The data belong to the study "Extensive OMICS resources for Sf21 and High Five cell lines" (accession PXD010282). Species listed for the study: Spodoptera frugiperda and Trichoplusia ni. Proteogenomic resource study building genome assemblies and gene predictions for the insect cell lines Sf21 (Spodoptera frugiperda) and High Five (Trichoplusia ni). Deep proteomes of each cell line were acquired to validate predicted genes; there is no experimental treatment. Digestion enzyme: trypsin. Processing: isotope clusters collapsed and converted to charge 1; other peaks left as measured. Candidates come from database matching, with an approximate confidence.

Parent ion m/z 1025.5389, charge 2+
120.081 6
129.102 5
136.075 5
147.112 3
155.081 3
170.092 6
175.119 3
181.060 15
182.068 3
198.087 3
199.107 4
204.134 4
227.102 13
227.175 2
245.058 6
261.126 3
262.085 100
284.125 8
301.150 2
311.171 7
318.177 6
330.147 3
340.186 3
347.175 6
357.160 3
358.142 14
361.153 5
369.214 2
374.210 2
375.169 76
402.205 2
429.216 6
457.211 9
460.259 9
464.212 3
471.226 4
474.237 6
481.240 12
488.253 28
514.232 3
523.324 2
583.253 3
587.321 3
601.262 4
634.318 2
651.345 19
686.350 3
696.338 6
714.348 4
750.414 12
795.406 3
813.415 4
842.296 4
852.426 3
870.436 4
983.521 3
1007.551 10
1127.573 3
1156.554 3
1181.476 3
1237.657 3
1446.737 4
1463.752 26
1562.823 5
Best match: NM(ox)IIVPEMVGSIVGIYNGK
P(correct): 99%
Not ruled out: -
PTMs: oxidation on M2 | Formula: C91H152N22O27S2 | Intensity explained: 79% | Organism: Spodoptera frugiperda | Measured neutral mass: 2049.063 Da | Order not fixed by the main ion series: N1-M2, P6-E7, M8-V9, G10-I12, G14-I15
Peak identities: 147.112 is y1 +K, 204.134 is y2 +G, 318.177 is y3 +N, 481.240 is y4 +Y, 651.345 is y6 +GI, 750.414 is y7 +V, 1007.551 is y10 +GSI, 1237.657 is y12 +MV, 1463.752 is y14 +PE, 1562.823 is y15 +V, 262.085 is b2 +NM(ox), 375.169 is b3 +I, 488.253 is b4 +I, 587.321 is b5 +V, 813.415 is b7 +PE, 129.102 is y1-H2O, 301.150 is y3-NH3, 464.212 is y4-NH3, 634.318 is y6-NH3, 1446.737 is y14-NH3, 198.087 is b2-CH4SO, 245.058 is b2-NH3, 311.171 is b3-CH4SO, 357.160 is b3-H2O, 358.142 is b3-NH3, 471.226 is b4-NH3, 523.324 is b5-CH4SO, 795.406 is b7-H2O, 347.175 is a3, 460.259 is a4, 199.107 is internal PE-CO, 227.102 is internal PE, 227.175 is internal II, 261.126 is internal M(ox)I, 374.210 is internal M(ox)II, 457.211 is internal VPEM, 514.232 is internal PEMVG, 601.262 is internal PEMVGS, 136.075 is immonium Y